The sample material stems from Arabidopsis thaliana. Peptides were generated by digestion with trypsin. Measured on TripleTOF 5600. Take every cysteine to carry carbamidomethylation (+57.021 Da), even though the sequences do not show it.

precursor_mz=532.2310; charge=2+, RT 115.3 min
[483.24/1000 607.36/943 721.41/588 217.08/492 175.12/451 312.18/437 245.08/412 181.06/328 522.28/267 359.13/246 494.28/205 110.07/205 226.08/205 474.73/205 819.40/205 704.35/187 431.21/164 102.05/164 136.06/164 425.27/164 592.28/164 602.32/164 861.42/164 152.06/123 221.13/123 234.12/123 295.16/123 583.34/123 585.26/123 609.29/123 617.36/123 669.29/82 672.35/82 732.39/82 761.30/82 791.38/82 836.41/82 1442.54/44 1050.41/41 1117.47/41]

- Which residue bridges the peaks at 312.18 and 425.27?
  For a gap of 113.09, the match is leucine or isoleucine (L/I), with residue mass 113.08.

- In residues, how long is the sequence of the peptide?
  8 amino acid residues.

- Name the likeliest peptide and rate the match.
  1. DENLS(ph)LHR [99%]

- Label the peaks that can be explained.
  110.07 -> imm H | 175.12 -> y1 | 217.08 -> a2 | 245.08 -> b2 | 295.16 -> y2-17 | 312.18 -> y2 | 359.13 -> b3 | 425.27 -> y3 | 474.73 -> y7^2+ | 483.24 -> p-98^2+ | 494.28 -> y4-98 | 607.36 -> y5-98 | 721.41 -> y6-98 | 791.38 -> b7-98 | 819.40 -> y6